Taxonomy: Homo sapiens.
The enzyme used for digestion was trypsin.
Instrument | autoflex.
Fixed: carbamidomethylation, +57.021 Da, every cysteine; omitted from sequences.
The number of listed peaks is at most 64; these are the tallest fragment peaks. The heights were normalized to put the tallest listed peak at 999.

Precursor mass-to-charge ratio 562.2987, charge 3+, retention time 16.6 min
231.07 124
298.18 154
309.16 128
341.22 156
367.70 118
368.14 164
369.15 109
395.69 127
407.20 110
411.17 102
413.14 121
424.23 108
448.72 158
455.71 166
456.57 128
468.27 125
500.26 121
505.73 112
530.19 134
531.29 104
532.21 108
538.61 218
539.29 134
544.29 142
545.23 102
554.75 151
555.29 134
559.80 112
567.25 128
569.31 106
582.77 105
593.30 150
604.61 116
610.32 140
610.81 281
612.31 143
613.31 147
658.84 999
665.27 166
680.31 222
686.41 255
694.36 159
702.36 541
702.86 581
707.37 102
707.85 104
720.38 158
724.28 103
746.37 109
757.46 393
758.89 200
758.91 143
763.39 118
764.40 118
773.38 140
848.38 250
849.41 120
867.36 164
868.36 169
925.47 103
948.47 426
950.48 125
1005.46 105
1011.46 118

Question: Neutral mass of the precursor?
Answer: Neutral mass = 3 × (m/z − 1.00728) = 1683.874 Da.

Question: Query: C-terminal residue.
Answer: It is arginine (R).

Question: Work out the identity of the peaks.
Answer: 468.27 y4, 569.31 y5 +T, 763.39 y7 +GH, 948.47 y9 +GQ, 531.29 y10^2 +L, 559.80 y11^2 +G, 610.32 y12^2 +T, 658.84 y13^2 +P, 702.36 y14^2 +S, 758.91 y15^2 +L, 746.37 y7-NH3, 298.18 int PLS, 702.86 y14^2+i

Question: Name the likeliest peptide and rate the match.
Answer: APLSPTGLGQGHTGHVR 99%

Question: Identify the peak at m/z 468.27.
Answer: What appears at m/z 468.27 is y4, namely the last 4 residues (GHVR), charge 1+.

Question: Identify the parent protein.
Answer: Rho guanine nucleotide exchange factor 17 (ARHGEF17, Q96PE2), residues 1958 to 1974.

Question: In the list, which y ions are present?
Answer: y4, y5, y7, y9, y10, y11, y12, y13, y14 and y15.

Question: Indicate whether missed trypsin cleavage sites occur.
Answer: No missed sites.